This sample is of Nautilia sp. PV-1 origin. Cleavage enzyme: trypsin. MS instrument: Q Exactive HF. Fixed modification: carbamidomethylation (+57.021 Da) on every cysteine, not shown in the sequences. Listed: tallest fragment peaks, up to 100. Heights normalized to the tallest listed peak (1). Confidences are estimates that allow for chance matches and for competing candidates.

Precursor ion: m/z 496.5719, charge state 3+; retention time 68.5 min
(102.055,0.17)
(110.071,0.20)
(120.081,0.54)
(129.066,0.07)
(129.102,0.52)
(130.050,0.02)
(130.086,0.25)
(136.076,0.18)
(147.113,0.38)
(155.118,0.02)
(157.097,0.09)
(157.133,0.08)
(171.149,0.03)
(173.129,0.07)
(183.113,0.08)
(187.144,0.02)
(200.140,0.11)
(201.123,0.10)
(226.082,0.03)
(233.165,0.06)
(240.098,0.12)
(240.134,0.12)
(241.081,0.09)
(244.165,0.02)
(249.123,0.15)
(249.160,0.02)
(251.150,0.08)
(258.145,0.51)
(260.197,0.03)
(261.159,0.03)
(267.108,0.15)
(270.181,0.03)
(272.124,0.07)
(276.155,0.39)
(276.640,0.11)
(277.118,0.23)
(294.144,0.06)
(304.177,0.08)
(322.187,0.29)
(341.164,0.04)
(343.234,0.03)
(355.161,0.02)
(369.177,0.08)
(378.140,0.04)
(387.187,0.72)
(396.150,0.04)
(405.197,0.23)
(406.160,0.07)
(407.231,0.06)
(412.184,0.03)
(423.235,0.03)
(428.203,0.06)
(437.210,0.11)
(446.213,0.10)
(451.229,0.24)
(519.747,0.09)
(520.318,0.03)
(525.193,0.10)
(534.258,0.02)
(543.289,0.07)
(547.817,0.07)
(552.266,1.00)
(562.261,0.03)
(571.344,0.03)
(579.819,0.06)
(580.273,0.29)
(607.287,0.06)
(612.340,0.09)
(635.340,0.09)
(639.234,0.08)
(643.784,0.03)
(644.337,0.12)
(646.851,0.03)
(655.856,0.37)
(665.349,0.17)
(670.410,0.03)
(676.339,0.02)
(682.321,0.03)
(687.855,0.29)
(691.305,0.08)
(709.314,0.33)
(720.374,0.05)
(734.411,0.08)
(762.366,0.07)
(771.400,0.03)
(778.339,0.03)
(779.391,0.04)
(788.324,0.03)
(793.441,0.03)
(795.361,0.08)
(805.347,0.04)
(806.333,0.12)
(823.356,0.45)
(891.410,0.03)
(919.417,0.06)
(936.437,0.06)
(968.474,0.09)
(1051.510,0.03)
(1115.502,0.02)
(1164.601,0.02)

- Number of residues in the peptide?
  Peptide length = 12 residues.

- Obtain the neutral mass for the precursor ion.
  Taking the proton mass 1.00728 off the m/z and then multiplying by 3 gives 1486.694 Da.

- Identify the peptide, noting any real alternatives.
  ALHEEENIFEEK
Est. probability: 99%
Next best: none found

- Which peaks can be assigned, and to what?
  102.06 -> immonium E, 110.07 -> immonium H, 120.08 -> immonium F, 129.10 -> y1-H2O, 130.09 -> y1-NH3, 147.11 -> y1, 157.13 -> a2, 233.17 -> internal-IF-CO, 249.12 -> internal-FE-CO, 251.15 -> internal-LH, 258.15 -> y2-H2O, 261.16 -> internal-IF, 267.11 -> internal-HE, 276.16 -> y2, 277.12 -> internal-FE, 304.18 -> b3-H2O, 322.19 -> b3, 355.16 -> b6^2, 378.14 -> internal-HEE-H2O, 387.19 -> y3-H2O, 396.15 -> internal-HEE, 405.20 -> y3, 406.16 -> internal-FEE, 412.18 -> b7^2, 423.24 -> a4, 451.23 -> b4, 525.19 -> internal-HEEE, 534.26 -> y4-H2O, 552.27 -> y4, 562.26 -> b5-H2O, 580.27 -> b5, 643.78 -> y10-NH3^2, 665.35 -> y5, 691.31 -> b6-H2O, 709.31 -> b6, 762.37 -> y6-NH3, 779.39 -> y6, 795.36 -> a7, 805.35 -> b7-H2O, 806.33 -> b7-NH3, 823.36 -> b7, 891.41 -> y7-NH3, 919.42 -> b8-NH3, 936.44 -> b8

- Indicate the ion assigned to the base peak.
  The ion observed at m/z 552.266 is y4. It represents the last 4 residues (FEEK), charge 1+.

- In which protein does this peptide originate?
  Inositol monophosphatase family (NAMH_0052, B9L786, Nautilia profundicola), residues 17 to 28.